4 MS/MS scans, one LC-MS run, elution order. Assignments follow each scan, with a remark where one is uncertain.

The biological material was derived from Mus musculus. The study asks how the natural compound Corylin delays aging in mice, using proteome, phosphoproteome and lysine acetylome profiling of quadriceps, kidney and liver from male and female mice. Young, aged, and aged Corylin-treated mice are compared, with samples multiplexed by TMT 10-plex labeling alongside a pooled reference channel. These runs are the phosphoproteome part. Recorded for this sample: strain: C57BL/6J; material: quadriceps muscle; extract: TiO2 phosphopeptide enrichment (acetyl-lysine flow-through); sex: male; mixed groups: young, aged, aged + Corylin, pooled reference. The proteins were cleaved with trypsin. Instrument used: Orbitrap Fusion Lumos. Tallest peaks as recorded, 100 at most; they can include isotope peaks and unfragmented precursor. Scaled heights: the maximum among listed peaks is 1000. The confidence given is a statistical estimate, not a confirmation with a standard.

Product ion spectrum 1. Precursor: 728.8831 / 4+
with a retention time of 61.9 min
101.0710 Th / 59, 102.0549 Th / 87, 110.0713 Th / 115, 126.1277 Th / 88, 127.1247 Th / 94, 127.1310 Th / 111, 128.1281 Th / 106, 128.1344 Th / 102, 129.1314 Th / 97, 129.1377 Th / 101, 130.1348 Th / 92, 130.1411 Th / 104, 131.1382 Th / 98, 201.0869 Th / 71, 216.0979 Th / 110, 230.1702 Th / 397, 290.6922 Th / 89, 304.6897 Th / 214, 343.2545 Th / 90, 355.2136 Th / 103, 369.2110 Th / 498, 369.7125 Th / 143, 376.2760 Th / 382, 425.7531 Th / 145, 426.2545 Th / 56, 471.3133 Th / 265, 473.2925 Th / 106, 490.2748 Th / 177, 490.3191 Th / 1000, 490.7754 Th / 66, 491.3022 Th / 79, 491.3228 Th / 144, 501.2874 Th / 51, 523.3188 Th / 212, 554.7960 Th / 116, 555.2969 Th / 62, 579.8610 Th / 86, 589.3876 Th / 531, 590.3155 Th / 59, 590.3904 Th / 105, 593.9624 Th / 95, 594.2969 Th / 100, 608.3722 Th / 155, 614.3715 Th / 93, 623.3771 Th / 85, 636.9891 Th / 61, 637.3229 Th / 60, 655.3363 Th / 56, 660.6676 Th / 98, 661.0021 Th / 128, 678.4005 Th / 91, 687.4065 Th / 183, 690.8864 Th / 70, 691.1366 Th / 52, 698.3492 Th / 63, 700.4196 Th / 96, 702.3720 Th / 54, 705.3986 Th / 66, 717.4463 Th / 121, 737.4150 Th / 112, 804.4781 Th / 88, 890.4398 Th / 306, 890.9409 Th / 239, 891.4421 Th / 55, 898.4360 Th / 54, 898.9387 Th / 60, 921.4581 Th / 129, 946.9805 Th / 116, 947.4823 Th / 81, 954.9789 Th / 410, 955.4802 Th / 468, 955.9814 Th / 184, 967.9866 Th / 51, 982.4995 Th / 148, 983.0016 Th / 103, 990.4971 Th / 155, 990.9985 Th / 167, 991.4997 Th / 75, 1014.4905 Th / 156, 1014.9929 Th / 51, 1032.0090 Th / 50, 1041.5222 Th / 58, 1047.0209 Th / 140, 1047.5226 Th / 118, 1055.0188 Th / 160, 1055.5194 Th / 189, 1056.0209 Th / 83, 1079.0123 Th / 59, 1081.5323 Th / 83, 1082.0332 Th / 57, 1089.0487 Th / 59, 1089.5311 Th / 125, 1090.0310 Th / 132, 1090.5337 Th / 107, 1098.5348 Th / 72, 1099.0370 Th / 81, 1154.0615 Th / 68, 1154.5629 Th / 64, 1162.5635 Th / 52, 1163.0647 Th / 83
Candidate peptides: no reliable match

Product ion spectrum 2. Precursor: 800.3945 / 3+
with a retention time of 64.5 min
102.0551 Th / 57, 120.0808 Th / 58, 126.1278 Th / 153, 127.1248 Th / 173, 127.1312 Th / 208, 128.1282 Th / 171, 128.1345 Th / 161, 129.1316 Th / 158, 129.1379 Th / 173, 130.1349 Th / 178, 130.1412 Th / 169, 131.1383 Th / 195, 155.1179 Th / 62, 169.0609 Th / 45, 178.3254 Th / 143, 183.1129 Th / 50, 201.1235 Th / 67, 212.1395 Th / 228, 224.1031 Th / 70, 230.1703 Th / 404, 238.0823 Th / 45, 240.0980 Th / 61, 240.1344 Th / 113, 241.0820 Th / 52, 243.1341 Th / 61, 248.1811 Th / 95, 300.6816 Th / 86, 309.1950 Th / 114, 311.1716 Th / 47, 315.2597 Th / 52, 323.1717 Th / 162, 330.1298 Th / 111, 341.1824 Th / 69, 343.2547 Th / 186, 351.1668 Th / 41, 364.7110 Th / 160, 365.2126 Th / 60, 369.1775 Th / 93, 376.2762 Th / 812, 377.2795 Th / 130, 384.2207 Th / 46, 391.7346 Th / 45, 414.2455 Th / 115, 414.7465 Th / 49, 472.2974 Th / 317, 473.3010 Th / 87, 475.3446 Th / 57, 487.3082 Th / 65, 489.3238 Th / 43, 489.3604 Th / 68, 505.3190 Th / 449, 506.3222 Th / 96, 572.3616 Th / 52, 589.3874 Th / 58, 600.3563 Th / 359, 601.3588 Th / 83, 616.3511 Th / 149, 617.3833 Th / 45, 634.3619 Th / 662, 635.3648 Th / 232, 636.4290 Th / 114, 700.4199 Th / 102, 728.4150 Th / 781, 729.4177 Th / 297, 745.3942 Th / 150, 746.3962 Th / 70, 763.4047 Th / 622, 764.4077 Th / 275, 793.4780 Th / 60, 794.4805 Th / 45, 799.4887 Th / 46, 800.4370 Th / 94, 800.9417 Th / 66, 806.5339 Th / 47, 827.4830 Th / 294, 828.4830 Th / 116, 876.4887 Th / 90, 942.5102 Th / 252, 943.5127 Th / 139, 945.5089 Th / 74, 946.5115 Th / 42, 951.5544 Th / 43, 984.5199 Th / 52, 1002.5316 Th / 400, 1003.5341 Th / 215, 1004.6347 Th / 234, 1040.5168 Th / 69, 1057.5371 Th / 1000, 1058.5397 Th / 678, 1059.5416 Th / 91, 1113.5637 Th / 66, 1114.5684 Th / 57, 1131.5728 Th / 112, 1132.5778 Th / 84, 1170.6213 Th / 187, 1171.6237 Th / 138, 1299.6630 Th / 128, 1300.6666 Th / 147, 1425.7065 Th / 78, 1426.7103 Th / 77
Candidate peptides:
1. (tmt)-LEQQVDDLEGS(ph)LEQ(deam)EK(tmt): 90%
Mass error: +2.4 ppm; Cleavages seen: 14 of 15; Order taken from the database: G10-S11
Ions assigned:
E immonium 102.0551
reporter 126.1278
reporter 127.1248
reporter 127.1312
reporter 128.1282
reporter 128.1345
reporter 129.1316
reporter 129.1379
reporter 130.1349
reporter 130.1412
reporter 131.1383
tag ion 230.1703
int(LE) 243.1341
a1+ 315.2597
int(VDD) 330.1298
b1+ 343.2547
y1+ 376.2762
y1+ 13C 377.2795
b2+ 472.2974
b2+ 13C 473.3010
y2-H2O+ 487.3082
y2+ 505.3190
y2+ 13C 506.3222
a3+ 572.3616
b3+ 600.3563
b3+ 13C 601.3588
y3-H2O+ 616.3511
y3+ 634.3619
y3+ 13C 635.3648
a4+ 700.4199
b4+ 728.4150
b4+ 13C 729.4177
y4-H2O+ 745.3942
y4-H2O+ 13C 746.3962
y4+ 763.4047
y4+ 13C 764.4077
a5+ 799.4887
b5+ 827.4830
b5+ 13C 828.4830
y5+ 876.4887
b6+ 942.5102
b6+ 13C 943.5127
y6-H3PO4+ 945.5089
y6-H3PO4+ 13C 946.5115
y7-H3PO4+ 1002.5316
y7-H3PO4+ 13C 1003.5341
b7-NH3+ 1040.5168
b7+ 1057.5371
b7+ 13C 1058.5397
b7+ 13C2 1059.5416
y8-H3PO4+ 1131.5728
y8-H3PO4+ 13C 1132.5778
b8+ 1170.6213
b8+ 13C 1171.6237
b9+ 1299.6630
b9+ 13C 1300.6666
b11-H3PO4+ 1425.7065
b11-H3PO4+ 13C 1426.7103

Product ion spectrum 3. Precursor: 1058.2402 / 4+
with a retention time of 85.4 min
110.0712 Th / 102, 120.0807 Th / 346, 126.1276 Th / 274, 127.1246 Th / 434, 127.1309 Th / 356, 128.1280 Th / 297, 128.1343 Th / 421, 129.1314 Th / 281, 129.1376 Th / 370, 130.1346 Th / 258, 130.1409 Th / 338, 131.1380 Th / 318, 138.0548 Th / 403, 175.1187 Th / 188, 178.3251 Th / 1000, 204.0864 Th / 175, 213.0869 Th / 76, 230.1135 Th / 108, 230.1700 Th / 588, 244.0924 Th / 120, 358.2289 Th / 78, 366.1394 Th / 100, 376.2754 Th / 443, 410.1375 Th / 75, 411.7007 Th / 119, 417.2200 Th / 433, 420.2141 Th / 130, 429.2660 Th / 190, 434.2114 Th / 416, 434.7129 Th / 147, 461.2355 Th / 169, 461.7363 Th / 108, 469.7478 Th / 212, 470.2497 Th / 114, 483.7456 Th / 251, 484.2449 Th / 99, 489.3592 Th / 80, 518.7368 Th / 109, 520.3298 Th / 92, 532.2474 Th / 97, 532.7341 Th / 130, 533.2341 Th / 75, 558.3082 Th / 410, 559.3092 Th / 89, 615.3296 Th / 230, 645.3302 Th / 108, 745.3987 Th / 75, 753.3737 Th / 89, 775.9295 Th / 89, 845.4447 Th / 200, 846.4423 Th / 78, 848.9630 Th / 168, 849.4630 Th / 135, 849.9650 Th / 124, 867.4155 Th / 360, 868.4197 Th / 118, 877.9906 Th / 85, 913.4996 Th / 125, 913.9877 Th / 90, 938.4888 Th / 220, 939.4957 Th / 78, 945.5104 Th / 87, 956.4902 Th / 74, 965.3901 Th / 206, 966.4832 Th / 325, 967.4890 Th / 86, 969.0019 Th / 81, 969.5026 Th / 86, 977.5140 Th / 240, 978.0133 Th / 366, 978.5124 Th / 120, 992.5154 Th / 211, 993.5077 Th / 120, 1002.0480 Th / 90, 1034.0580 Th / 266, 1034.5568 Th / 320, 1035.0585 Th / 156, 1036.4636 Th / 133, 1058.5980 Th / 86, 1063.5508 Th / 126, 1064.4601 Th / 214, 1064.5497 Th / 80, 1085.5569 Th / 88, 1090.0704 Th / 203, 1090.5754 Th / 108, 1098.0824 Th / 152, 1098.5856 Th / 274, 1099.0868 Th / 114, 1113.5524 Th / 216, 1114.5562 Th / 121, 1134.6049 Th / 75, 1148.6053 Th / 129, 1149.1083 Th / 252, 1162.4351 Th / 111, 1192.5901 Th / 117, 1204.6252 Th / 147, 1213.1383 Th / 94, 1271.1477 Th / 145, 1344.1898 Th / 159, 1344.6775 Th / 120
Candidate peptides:
1. (tmt)-AGAEGS(ph)S(ph)NVFSM(ox)FDQTQIQEFK(tmt)EAFTVIDQNR isolated at M+1: 98%
Cleavages seen: 18 of 31; Protein: Myosin regulatory light chain 11 (Myl11, P97457); Location: 10-41; Order taken from the database: A1-G2, S6-V9, F10-Q15, Q19-E20, F21-K22, T26-V27, Q30-N31
Ions assigned:
F immonium 120.0807
reporter 126.1276
reporter 127.1246
reporter 127.1309
reporter 128.1280
reporter 128.1343
reporter 129.1314
reporter 129.1376
reporter 130.1346
reporter 130.1409
reporter 131.1380
y1+ 175.1187
tag ion 230.1700
b2+ 358.2289
int(M(ox)FD) 410.1375
y3+ 417.2200
b3+ 429.2660
y4+ 532.2474
b4+ 558.3082
b4+ 13C 559.3092
b5+ 615.3296
y5+ 645.3302
y7+ 845.4447
y7+ 13C 846.4423
y12++ 848.9630
y12++ 13C 849.4630
y12++ 13C2 849.9650
b8-H3PO4+ 965.3901
y14-NH3++ 969.0019
y14-NH3++ 13C 969.5026
y14++ 977.5140
y14++ 13C 978.0133
y14++ 13C2 978.5124
y8+ 992.5154
y15++ 1034.0580
y15++ 13C 1034.5568
y15++ 13C2 1035.0585
y9+ 1063.5508
b9-H3PO4+ 1064.4601
y9+ 13C 1064.5497
y16++ 1098.0824
y16++ 13C 1098.5856
y16++ 13C2 1099.0868
y17++ 1148.6053
y17++ 13C 1149.1083
b9+ 1162.4351
y10+ 1192.5901

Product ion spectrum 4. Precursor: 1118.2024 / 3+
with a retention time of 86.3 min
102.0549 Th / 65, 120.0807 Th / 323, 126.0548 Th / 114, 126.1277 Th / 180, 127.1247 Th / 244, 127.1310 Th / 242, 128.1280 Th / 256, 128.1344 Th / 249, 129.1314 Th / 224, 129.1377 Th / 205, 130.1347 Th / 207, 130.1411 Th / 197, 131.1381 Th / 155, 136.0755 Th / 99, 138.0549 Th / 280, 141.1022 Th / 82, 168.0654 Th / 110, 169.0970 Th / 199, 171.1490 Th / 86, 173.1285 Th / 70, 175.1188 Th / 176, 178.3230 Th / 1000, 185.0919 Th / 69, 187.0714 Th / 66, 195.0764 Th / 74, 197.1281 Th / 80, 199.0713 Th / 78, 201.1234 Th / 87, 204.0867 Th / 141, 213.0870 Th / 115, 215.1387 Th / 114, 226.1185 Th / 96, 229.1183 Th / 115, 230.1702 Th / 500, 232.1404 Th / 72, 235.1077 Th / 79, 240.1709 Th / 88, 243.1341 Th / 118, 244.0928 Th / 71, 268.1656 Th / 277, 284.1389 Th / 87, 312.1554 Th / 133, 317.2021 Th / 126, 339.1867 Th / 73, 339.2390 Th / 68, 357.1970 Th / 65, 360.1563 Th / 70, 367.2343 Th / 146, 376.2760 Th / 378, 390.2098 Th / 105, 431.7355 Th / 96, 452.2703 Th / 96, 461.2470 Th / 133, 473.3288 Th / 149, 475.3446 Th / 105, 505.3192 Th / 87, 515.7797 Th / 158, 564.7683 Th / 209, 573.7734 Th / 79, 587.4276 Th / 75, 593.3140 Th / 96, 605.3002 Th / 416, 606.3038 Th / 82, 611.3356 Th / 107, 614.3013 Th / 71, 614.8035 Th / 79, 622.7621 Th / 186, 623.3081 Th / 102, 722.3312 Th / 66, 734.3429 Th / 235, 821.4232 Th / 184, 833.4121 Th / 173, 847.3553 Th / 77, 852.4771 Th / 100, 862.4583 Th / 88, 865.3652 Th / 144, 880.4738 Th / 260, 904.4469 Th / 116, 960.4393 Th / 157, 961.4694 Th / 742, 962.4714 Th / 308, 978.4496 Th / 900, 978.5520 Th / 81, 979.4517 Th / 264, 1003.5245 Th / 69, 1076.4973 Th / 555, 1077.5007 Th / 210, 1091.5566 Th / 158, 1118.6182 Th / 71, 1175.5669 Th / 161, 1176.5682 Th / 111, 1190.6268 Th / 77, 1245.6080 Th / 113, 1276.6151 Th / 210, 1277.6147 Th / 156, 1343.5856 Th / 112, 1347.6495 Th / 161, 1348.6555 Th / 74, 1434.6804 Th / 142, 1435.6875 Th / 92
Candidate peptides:
1. (tmt)-SPS(ph)QS(ph)SLPAVVVETFSATVN(deam)GAVEGSAGTGR: 90%
Mass error: +11.3 ppm; Cleavages seen: 16 of 30; Protein: Bridging integrator 1 (Bin1, A0A3Q4EBK4); Location: 301-331; Order taken from the database: P2-V10, V11-F15, G25-S26, G28-T29
Ions assigned:
E immonium 102.0549
F immonium 120.0807
reporter 126.1277
reporter 127.1247
reporter 127.1310
reporter 128.1280
reporter 128.1344
reporter 129.1314
reporter 129.1377
reporter 130.1347
reporter 130.1411
reporter 131.1381
y1+ 175.1188
tag ion 230.1702
y2+ 232.1404
int(N(deam)GA) 244.0928
int(PAV) 268.1656
b1+ 317.2021
int(PAVV) 367.2343
y4+ 390.2098
y5+ 461.2470
y7+ 605.3002
y7+ 13C 606.3038
b4-H3PO4+ 611.3356
y8+ 734.3429
y9+ 833.4121
b6-H3PO4+ 865.3652
y10+ 904.4469
y11+ 961.4694
y11+ 13C 962.4714
b7-H3PO4+ 978.4496
b7-H3PO4+ 13C 979.4517
y12+ 1076.4973
y12+ 13C 1077.5007
y13+ 1175.5669
y13+ 13C 1176.5682
b10-H3PO4+ 1245.6080
y14+ 1276.6151
y14+ 13C 1277.6147
b10+ 1343.5856
y15+ 1347.6495
y15+ 13C 1348.6555
y16+ 1434.6804
y16+ 13C 1435.6875